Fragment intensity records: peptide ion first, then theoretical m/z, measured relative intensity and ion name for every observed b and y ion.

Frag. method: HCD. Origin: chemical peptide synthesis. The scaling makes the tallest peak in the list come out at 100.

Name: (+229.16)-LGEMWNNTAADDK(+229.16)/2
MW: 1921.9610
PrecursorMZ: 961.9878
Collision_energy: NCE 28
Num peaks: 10
343.254 17 b1
376.276 100 y1
491.303 50 y2
529.318 33 b3
660.359 33 b4
748.404 17 y5
846.438 17 b5
1077.537 17 y8
1432.673 33 b11
1547.700 33 b12

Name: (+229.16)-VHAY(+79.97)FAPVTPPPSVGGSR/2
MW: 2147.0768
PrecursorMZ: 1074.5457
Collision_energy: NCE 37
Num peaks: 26
175.119 13 y1
262.151 3 y2
319.172 4 y3
329.239 52 b1
376.194 10 y4
466.298 51 b2
475.262 6 y5
537.335 40 b3
562.294 3 y6
659.347 7 y7
756.400 19 y8
780.364 22 b4
837.418 6 b13++
853.453 100 y9
927.433 23 b5
954.500 19 y10
998.470 33 b6
1053.569 2 y11
1150.621 61 y12
1194.591 8 b8
1221.659 18 y13
1295.639 2 b9
1368.727 16 y14
1611.757 4 y15
1682.794 7 y16
1819.853 4 y17

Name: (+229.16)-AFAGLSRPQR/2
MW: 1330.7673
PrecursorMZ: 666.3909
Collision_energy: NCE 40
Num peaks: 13
175.119 100 y1
301.207 63 b1
400.230 25 y3
448.276 40 b2
466.779 18 b7++
519.313 23 b3
576.334 39 b4
579.335 13 b9++
689.418 26 b5
776.450 15 b6
813.469 8 y7
932.552 5 b7
1031.574 7 y9

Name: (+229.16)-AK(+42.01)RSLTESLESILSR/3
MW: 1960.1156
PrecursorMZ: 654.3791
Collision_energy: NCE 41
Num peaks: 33
175.119 100 y1
262.151 24 y2
301.207 12 b1
314.211 33 b3++
357.727 14 b4++
375.235 24 y3
414.269 6 b5++
464.793 10 b6++
471.313 21 b2
488.319 20 y4
529.314 38 b7++
572.830 51 b8++
575.351 66 y5
627.414 2 b3
629.372 36 b9++
693.893 90 b10++
704.394 44 y6
737.409 77 b11++
745.912 2 y13++
793.951 6 b12++
817.478 19 y7
830.965 2 y14++
850.493 4 b13++
894.009 13 b14++
904.510 54 y8
1033.552 17 y9
1057.620 3 b7
1134.600 18 y10
1144.652 3 b8
1247.684 5 y11
1334.716 7 y12
1386.779 2 b10
1473.811 2 b11

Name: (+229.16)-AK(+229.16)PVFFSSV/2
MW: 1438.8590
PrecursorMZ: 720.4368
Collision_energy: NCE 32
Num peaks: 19
118.086 3 y1
205.118 16 y2
292.150 7 y3
301.207 10 b1
427.797 42 b4++
439.219 3 y4
501.331 93 b5++
574.865 100 b6++
586.287 2 y5
618.381 100 b7++
658.465 25 b2
661.897 55 b8++
755.518 1 b3
782.408 7 y7
854.586 10 b4
1001.655 10 b5
1139.666 4 y8
1148.723 6 b6
1235.755 3 b7

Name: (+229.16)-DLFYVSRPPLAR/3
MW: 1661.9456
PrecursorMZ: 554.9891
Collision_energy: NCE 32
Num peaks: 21
175.119 54 y1
246.156 1 y2
277.176 20 y5++
345.197 15 b1
355.227 3 y6++
359.240 2 y3
398.743 3 y7++
448.277 3 y8++
458.281 15 b2
529.809 4 y9++
553.346 96 y5
555.811 100 b7++
603.343 7 y10++
604.337 5 b8++
605.350 51 b3
659.885 33 y11++
709.406 28 b10++
744.924 58 b11++
768.413 49 b4
867.481 13 b5
954.513 7 b6